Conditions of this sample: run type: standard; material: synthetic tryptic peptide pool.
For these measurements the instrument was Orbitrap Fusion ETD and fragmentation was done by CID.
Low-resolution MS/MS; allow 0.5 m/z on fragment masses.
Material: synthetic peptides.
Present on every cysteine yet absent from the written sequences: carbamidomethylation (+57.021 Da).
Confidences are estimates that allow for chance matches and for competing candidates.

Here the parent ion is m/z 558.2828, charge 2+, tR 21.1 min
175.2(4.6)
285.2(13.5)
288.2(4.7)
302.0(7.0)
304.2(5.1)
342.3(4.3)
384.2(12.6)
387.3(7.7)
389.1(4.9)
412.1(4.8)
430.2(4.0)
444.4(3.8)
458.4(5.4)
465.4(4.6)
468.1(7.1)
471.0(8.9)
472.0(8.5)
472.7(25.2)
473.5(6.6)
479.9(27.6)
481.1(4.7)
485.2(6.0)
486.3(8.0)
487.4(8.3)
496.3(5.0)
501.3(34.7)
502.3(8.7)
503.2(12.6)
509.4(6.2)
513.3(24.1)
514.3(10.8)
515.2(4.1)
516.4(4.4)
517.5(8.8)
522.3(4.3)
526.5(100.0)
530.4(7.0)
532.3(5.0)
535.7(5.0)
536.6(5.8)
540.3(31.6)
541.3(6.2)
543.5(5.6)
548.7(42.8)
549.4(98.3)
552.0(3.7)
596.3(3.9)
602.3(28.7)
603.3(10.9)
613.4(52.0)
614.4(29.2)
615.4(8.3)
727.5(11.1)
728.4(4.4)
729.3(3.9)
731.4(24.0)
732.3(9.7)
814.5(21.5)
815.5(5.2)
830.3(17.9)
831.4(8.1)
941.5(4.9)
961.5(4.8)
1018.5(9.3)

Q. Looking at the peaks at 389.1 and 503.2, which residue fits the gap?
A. Taking the difference yields 114.1, in agreement with asparagine (N), residue mass 114.0.

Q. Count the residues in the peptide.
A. The peptide is 10 residues long.

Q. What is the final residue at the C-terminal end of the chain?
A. R = arginine.

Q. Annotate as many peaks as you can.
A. [(175.2, "y1 +R"), (288.2, "y2 +I"), (387.3, "y3 +V"), (516.4, "y4 +E"), (613.4, "y5 +P"), (727.5, "y6 +N"), (814.5, "y7 +S"), (961.5, "y8 +M(ox)"), (1018.5, "y9 +G"), (302.0, "b3 +PGM(ox)"), (389.1, "b4 +S"), (503.2, "b5 +N"), (729.3, "b7 +PE"), (941.5, "b9 +VI"), (596.3, "y5-NH3"), (485.2, "b5-H2O"), (549.4, "parent-H2O²⁺"), (728.4, "y6+i"), (815.5, "y7+i")]

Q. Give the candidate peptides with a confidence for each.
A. PGM(ox)SNPEVIR [confident]

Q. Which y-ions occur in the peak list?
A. y1, y2, y3, y4, y5, y6, y7, y8 and y9.

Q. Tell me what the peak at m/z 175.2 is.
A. At m/z 175.2: y1, corresponding to the last residue (R), charge 1+.

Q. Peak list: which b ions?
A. b3, b4, b5, b7 and b9.